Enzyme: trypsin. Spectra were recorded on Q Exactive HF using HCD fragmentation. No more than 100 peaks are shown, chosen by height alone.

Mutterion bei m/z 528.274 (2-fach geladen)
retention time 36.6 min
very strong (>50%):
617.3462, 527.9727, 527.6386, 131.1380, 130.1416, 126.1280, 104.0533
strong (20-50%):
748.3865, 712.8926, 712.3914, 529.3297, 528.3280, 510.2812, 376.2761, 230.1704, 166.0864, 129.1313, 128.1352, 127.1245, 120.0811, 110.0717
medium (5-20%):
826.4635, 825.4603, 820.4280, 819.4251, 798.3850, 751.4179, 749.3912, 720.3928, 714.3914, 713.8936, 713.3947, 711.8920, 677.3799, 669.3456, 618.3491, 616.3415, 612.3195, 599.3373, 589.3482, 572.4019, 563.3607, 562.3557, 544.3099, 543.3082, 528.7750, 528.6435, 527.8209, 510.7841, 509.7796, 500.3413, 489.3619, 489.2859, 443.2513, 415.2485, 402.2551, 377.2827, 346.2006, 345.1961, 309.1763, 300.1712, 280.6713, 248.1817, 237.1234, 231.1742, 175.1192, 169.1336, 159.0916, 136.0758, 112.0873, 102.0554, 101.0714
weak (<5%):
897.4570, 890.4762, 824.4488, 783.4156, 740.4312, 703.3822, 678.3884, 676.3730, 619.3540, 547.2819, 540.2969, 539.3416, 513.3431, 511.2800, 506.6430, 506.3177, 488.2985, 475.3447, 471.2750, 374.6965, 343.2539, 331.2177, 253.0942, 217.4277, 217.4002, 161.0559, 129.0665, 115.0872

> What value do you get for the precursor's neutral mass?
1054.533 Da, which is the difference m/z − 1.00728 multiplied by 2.

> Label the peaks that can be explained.
101.0714 [Imm-Q]; 104.0533 [Imm-M]; 120.0811 [Imm-F]; 126.1280 [reporter]; 127.1245 [reporter]; 128.1352 [reporter]; 129.1313 [reporter]; 130.1416 [reporter]; 131.1380 [reporter]; 166.0864 [y1]; 230.1704 [tag ion]; 231.1742 [tag ion isotope]; 237.1234 [y2]; 331.2177 [b1]; 402.2551 [b2]; 471.2750 [b3-H2O]; 489.2859 [b3]; 589.3482 [a4]; 599.3373 [b4-H2O]; 617.3462 [b4]; 618.3491 [b4 isotope]; 619.3540 [b4 2nd isotope]; 720.3928 [a5]; 748.3865 [b5]; 749.3912 [b5 isotope]; 819.4251 [b6]; 820.4280 [b6 isotope]

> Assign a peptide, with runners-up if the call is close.
[TMT6plex]-TASQMAAF [99%]

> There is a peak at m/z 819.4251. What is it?
What appears at m/z 819.4251 is b6, namely the first 6 residues (TASQMA), charge 1+.

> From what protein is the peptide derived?
Ankyrin repeat and MYND domain containing 2 (Ankmy2, A0ABK0LW01), residues 179 to 186.

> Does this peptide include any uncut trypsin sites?
No site was missed.